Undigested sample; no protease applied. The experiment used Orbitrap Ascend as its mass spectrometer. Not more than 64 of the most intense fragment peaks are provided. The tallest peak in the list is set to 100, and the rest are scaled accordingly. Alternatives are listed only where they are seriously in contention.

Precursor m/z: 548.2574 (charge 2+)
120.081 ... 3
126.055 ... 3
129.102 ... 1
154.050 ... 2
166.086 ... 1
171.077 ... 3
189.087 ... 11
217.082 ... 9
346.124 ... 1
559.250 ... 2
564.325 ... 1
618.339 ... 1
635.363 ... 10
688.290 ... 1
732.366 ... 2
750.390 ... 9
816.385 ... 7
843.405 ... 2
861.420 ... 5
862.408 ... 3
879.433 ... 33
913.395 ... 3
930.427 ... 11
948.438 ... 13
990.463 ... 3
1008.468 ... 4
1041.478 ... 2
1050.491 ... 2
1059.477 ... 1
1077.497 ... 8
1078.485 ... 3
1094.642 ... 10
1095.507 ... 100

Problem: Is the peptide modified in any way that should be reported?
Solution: Modifications to report: none.

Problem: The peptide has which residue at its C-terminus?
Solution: Phenylalanine, symbol F.

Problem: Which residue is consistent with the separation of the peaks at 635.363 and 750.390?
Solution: Difference 115.027, in line with aspartate (D) (residue mass 115.027).

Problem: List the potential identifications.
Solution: SEEDARKNF [99%]

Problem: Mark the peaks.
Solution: prec = 1095.507 | y7 = 879.433 | a2 = 189.087 | b8 = 930.427 | y5 = 635.363 | y6 = 750.390 | b2 = 217.082 | b7 = 816.385 | y7-H2O = 861.420 | y8 = 1008.468 | y7-NH3 = 862.408 | y8-H2O = 990.463 | b8-NH3 = 913.395 | F immonium = 120.081 | b3 = 346.124 | b6 = 688.290 | y4 = 564.325 | y5-NH3 = 618.339 | y1 = 166.086

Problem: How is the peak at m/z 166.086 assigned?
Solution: m/z 166.086 is identified as y1, representing the last residue (F), charge 1+.

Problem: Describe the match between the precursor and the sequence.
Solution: m/z (calc) = 548.2569; error = +0.9 ppm.

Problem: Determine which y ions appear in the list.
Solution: y1, y4, y5, y6, y7 and y8.